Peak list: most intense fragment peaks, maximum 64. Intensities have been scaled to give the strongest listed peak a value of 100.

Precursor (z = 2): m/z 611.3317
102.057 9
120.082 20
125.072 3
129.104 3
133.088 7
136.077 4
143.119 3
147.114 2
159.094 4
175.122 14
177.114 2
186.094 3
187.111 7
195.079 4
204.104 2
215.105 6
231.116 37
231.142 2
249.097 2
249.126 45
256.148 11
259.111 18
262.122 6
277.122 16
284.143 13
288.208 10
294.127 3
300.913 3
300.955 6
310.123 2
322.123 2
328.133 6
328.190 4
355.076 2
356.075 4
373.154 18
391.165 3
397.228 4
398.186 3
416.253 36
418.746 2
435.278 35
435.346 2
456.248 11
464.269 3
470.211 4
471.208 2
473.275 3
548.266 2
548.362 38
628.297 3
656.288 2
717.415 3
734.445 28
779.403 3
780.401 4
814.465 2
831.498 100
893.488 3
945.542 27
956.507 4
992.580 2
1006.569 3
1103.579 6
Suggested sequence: EFNPWLFLR
Estimated probability: 0.99
Chemical formula: C61H84N14O13 | Theoretical neutral mass: 1220.6342 Da | Error: +12.0 ppm | Observed mass: 1220.649 Da
Peak assignments: a1 (102.057) | F immonium (120.082) | W immonium (159.094) | y1 (175.122) | a2 (249.126) | PW-28 internal (256.148) | b2-18 (259.111) | FN internal (262.122) | b2 (277.122) | PW internal (284.143) | y2 (288.208) | b3-18 (373.154) | b3 (391.165) | PWL internal (397.228) | NPW internal (398.186) | y6^2 (416.253) | y3 (435.278) | b4-18 (470.211) | y7^2 (473.275) | y4 (548.362) | b5-18 (656.288) | y5-17 (717.415) | y5 (734.445) | y6-17 (814.465) | y6 (831.498) | y7 (945.542)

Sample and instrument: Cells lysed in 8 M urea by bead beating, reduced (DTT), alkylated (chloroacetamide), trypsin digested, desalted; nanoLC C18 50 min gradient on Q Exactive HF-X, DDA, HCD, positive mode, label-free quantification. The sample: material: bacterial cells; medium: meat simulation medium; time: exponential growth phase. Protein digestion was performed with trypsin. The spectra come from Q Exactive HF-X, and fragmentation was by HCD.